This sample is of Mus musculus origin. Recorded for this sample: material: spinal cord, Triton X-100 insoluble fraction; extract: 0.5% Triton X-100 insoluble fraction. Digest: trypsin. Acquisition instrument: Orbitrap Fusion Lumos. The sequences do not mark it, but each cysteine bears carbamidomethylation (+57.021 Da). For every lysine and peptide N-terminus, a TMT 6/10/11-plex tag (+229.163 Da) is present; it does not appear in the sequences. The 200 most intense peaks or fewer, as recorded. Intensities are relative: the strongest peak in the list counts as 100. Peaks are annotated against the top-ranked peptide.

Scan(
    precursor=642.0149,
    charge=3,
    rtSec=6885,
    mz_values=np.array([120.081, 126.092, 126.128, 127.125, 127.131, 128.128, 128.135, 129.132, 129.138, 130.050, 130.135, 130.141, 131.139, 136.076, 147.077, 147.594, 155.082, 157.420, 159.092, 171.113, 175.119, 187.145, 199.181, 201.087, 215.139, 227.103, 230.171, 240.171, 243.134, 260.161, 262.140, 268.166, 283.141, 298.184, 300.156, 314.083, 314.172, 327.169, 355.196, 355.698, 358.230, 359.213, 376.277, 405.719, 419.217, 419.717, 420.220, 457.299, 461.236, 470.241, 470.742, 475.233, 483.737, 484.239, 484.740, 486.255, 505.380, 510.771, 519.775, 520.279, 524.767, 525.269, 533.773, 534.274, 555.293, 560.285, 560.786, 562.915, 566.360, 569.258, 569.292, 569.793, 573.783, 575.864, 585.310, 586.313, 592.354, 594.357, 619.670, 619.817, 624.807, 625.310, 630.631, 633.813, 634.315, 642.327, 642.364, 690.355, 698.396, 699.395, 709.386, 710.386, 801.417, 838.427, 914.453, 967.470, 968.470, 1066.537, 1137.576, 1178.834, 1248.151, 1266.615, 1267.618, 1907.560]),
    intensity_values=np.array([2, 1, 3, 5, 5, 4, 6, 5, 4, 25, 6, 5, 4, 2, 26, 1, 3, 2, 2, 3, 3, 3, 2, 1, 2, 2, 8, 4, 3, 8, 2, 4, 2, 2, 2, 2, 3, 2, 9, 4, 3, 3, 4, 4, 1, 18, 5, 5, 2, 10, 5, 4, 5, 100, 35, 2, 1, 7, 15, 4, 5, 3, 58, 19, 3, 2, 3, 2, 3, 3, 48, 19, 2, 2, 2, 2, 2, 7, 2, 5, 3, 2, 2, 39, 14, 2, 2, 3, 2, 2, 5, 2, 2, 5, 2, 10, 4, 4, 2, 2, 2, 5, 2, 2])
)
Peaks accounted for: 147.077 y1, 260.161 y2, 358.230 b1, 457.299 b2, 594.357 b3, 709.386 b4, 355.196 b4^2+, 838.427 b5, 419.717 b5^2+, 967.470 b6, 484.239 b6^2+, 1066.537 b7, 533.773 b7^2+, 1137.576 b8, 569.292 b8^2+, 1266.615 b9, 633.813 b9^2+, 690.355 b10^2+, 243.134 y2-NH3, 475.233 b6-H2O^2+, 524.767 b7-H2O^2+, 560.285 b8-H2O^2+, 624.807 b9-H2O^2+, 566.360 a3, 171.113 internal VA, 187.145 internal TL-CO, 201.087 internal AE, 215.139 internal TL, 300.156 internal EVA, 314.172 internal AEL, 230.171 tag ion, 126.128 reporter ion, 127.125 reporter ion, 127.131 reporter ion, 128.128 reporter ion, 128.135 reporter ion, 129.132 reporter ion, 129.138 reporter ion, 130.135 reporter ion, 130.141 reporter ion, 131.139 reporter ion, 355.698 b4^2+ 13C, 420.220 b5^2+ 13C, 484.740 b6^2+ 13C, 525.269 b7-H2O^2+ 13C, 534.274 b7^2+ 13C, 569.793 b8^2+ 13C, 625.310 b9-H2O^2+ 13C, 634.315 b9^2+ 13C, 710.386 b4 13C, 968.470 b6 13C, 1267.618 b9 13C
Best candidate: QVHDEEVAELLATLQ
Probability: 99%
Also possible: none found
Error: +4.0 ppm
Matched intensity: 76%
Backbone bonds with an ion: 12 of 14
Organism: Mus musculus
Measured neutral mass: 1923.023 Da